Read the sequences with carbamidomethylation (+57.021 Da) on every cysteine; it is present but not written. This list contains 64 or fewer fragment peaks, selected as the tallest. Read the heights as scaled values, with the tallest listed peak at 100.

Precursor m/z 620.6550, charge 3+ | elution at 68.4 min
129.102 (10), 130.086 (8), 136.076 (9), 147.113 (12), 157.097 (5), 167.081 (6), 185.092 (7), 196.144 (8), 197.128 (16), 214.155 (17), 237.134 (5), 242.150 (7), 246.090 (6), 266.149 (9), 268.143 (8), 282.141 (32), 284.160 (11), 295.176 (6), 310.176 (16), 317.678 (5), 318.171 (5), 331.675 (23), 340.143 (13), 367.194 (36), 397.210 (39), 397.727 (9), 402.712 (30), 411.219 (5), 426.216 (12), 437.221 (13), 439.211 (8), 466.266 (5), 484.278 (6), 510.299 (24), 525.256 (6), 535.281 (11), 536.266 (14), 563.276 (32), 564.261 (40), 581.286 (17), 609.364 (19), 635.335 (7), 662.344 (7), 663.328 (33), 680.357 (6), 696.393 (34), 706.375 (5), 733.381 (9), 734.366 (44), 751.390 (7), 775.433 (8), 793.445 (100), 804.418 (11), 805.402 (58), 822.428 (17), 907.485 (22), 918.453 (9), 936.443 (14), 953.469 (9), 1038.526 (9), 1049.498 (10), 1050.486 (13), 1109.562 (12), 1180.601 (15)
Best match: QLAMHVAAMNPSVLSYK
Conf.: 0.99
Could also be: nothing close
Molecular formula: C82H134N22O23S2; Calculated monoisotopic mass: 1858.9434 Da; Mass error: -0.1 ppm; Explained intensity: 86%; Cleavages seen: 12 of 16; Source protein: Elongation factor Ts (tsf, Q8DS12); Order taken from the database: Q1-L2, A3-H5, V13-L14
Peak identities:
- y1+, 147.113
- y2+, 310.176
- y3+, 397.210
- y5+, 609.364
- y6+, 696.393
- y7+, 793.445
- y8+, 907.485
- y9+, 1038.526
- y10+, 1109.562
- y11+, 1180.601
- b2+, 242.150
- b5+, 581.286
- b6+, 680.357
- b7+, 751.390
- b8+, 822.428
- b9+, 953.469
- y1-H2O+, 129.102
- y1-NH3+, 130.086
- y7-H2O+, 775.433
- b3-H2O+, 295.176
- b4-H2O+, 426.216
- b5-H2O+, 563.276
- b5-NH3+, 564.261
- b5-H2O++, 282.141
- b6-H2O+, 662.344
- b6-NH3+, 663.328
- b6-H2O++, 331.675
- b7-H2O+, 733.381
- b7-NH3+, 734.366
- b7-H2O++, 367.194
- b8-H2O+, 804.418
- b8-NH3+, 805.402
- b8-H2O++, 402.712
- b9-NH3+, 936.443
- b10-H2O+, 1049.498
- b10-NH3+, 1050.486
- b10-H2O++, 525.256
- a2+, 214.155
- internal PS-CO, 157.097
- internal PS-H2O, 167.081
- internal PS, 185.092
- internal HV, 237.134
- internal MN, 246.090
- internal PSV-H2O, 266.149
- internal PSV, 284.160
- internal AMH, 340.143
- internal AMHV, 439.211
- internal PSVLS, 484.278
- Imm-Y, 136.076

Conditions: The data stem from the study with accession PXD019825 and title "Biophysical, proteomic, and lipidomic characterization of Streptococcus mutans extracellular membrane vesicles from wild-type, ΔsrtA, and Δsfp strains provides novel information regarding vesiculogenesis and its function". In terms of species, the sample is from Streptococcus mutans serotype C. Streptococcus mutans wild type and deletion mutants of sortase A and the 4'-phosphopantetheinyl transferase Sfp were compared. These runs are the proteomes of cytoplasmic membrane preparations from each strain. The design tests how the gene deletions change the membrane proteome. Sample details: material: cytoplasmic membrane; medium: Terleckyj defined medium; genotype: sfp deletion. Enzymatic digestion was performed using trypsin. MS used: Q Exactive HF.